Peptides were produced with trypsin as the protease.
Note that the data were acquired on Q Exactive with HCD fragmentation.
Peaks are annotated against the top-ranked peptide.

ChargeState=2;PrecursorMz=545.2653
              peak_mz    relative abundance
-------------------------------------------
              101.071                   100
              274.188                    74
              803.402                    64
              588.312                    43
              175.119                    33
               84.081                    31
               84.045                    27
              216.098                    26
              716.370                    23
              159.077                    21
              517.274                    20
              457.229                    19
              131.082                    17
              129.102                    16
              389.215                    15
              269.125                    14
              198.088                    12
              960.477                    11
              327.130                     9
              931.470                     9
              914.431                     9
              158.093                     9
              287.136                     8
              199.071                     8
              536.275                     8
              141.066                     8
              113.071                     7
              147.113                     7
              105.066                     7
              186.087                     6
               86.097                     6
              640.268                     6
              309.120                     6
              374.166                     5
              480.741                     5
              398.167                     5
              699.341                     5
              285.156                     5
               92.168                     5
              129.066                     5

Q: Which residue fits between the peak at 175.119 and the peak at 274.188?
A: The distance between the peaks is 99.069, which fits the residue mass of valine (V), 99.068.

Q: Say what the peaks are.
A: 175.119 y1 +R, 274.188 y2 +V, 389.215 y3 +D, 517.274 y4 +Q, 588.312 y5 +A, 716.370 y6 +Q, 803.402 y7 +S, 159.077 b2 +AS, 287.136 b3 +Q, 374.166 b4 +S, 158.093 y1-NH3, 699.341 y6-NH3, 914.431 y8-NH3, 457.229 y8-H2O++, 141.066 b2-H2O, 269.125 b3-H2O, 131.082 a2, 198.088 internal-SQ-H2O, 216.098 internal-SQ, 84.045 immonium Q-NH3, 101.071 immonium Q

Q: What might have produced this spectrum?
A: ASQSQAQDVR
Assignment confidence: very high
Close rivals: n/a

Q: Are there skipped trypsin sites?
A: Missed cleavages: none.